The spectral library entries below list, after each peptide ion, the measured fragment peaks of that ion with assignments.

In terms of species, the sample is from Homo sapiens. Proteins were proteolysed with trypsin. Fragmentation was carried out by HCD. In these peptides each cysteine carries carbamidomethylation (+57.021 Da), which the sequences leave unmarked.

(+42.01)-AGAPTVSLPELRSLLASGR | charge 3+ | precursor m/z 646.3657
```text
mz: 114.06 | abundance: 7 | id: b1
mz: 120.08 | abundance: 42
mz: 169.13 | abundance: 10
mz: 171.08 | abundance: 44 | id: b2
mz: 175.12 | abundance: 4 | id: y1
mz: 183.15 | abundance: 5
mz: 185.13 | abundance: 11 | id: int LA
mz: 199.11 | abundance: 10 | id: int PT
mz: 201.12 | abundance: 5 | id: int TV
mz: 214.12 | abundance: 15 | id: a3
mz: 242.11 | abundance: 13 | id: b3
mz: 252.18 | abundance: 6
mz: 280.17 | abundance: 5
mz: 367.20 | abundance: 5
mz: 486.80 | abundance: 11 | id: y9++
mz: 565.99 | abundance: 11 | id: y16+++
mz: 599.85 | abundance: 17 | id: y11++
mz: 611.65 | abundance: 11
mz: 648.45 | abundance: 4
mz: 656.38 | abundance: 5
mz: 699.91 | abundance: 38 | id: y13++
mz: 709.44 | abundance: 10
mz: 725.46 | abundance: 12
mz: 726.45 | abundance: 4
mz: 744.40 | abundance: 6
mz: 749.44 | abundance: 21 | id: y14++
mz: 776.50 | abundance: 5
mz: 796.46 | abundance: 7
mz: 797.48 | abundance: 5
mz: 797.91 | abundance: 4
mz: 799.97 | abundance: 23 | id: y15++
mz: 812.49 | abundance: 13
mz: 823.43 | abundance: 4
mz: 839.48 | abundance: 5 | id: y16-H2O++
mz: 841.46 | abundance: 49
mz: 848.49 | abundance: 100 | id: y16++
mz: 860.43 | abundance: 4
mz: 867.38 | abundance: 5
mz: 976.44 | abundance: 5
mz: 1502.58 | abundance: 4
```
Match probability: 99%

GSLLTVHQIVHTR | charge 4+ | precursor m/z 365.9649
```text
mz: 101.06 | abundance: 4
mz: 102.09 | abundance: 38
mz: 110.07 | abundance: 24 | id: imm. H
mz: 117.07 | abundance: 10 | id: a2
mz: 123.12 | abundance: 20
mz: 128.11 | abundance: 4
mz: 130.10 | abundance: 22
mz: 143.09 | abundance: 4
mz: 145.05 | abundance: 12
mz: 145.06 | abundance: 10 | id: b2
mz: 173.13 | abundance: 34
mz: 187.14 | abundance: 7
mz: 193.14 | abundance: 10
mz: 194.12 | abundance: 9
mz: 199.18 | abundance: 16
mz: 210.10 | abundance: 10
mz: 210.11 | abundance: 100
mz: 212.14 | abundance: 3
mz: 227.18 | abundance: 3
mz: 234.18 | abundance: 18
mz: 237.13 | abundance: 4
mz: 240.13 | abundance: 3 | id: b3-H2O
mz: 276.17 | abundance: 3 | id: y2
mz: 302.20 | abundance: 35
mz: 346.15 | abundance: 32
mz: 413.23 | abundance: 10 | id: y3
mz: 423.27 | abundance: 3
mz: 424.30 | abundance: 3
mz: 445.75 | abundance: 21 | id: y7++
mz: 495.28 | abundance: 4 | id: y8++
mz: 512.29 | abundance: 13 | id: y4
mz: 518.31 | abundance: 3
mz: 545.81 | abundance: 12 | id: y9++
mz: 546.25 | abundance: 24
mz: 557.27 | abundance: 10
mz: 602.35 | abundance: 3 | id: y10++
mz: 625.38 | abundance: 16 | id: y5
mz: 668.36 | abundance: 4
mz: 753.44 | abundance: 20 | id: y6
mz: 890.50 | abundance: 3 | id: y7
```
Match probability: 99%

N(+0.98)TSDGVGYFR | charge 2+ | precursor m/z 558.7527
```text
mz: 120.08 | abundance: 7 | id: imm. F
mz: 126.06 | abundance: 5
mz: 129.10 | abundance: 6
mz: 136.08 | abundance: 6 | id: imm. Y
mz: 141.10 | abundance: 15
mz: 143.12 | abundance: 8
mz: 144.07 | abundance: 26
mz: 169.10 | abundance: 13
mz: 171.08 | abundance: 11
mz: 175.12 | abundance: 19 | id: y1
mz: 189.09 | abundance: 51 | id: a2
mz: 199.07 | abundance: 23 | id: b2-H2O
mz: 203.07 | abundance: 5 | id: int SD
mz: 217.08 | abundance: 30 | id: b2
mz: 232.06 | abundance: 6
mz: 242.08 | abundance: 4 | id: int SDG-H2O
mz: 260.09 | abundance: 7 | id: int SDG
mz: 268.09 | abundance: 6
mz: 286.10 | abundance: 15 | id: b3-H2O
mz: 305.16 | abundance: 7 | id: y2-NH3
mz: 313.15 | abundance: 7
mz: 322.19 | abundance: 12 | id: y2
mz: 329.19 | abundance: 6
mz: 476.16 | abundance: 5 | id: b5
mz: 485.25 | abundance: 11 | id: y3
mz: 501.57 | abundance: 17
mz: 501.90 | abundance: 12
mz: 502.24 | abundance: 7
mz: 541.32 | abundance: 8
mz: 542.27 | abundance: 100 | id: y4
mz: 594.28 | abundance: 18
mz: 641.34 | abundance: 20 | id: y5
mz: 667.81 | abundance: 54
mz: 698.36 | abundance: 75 | id: y6
mz: 703.33 | abundance: 48
mz: 751.85 | abundance: 25
mz: 813.39 | abundance: 41 | id: y7
mz: 847.42 | abundance: 5
mz: 882.41 | abundance: 8 | id: y8-H2O
mz: 900.42 | abundance: 78 | id: y8
```
Match probability: 99%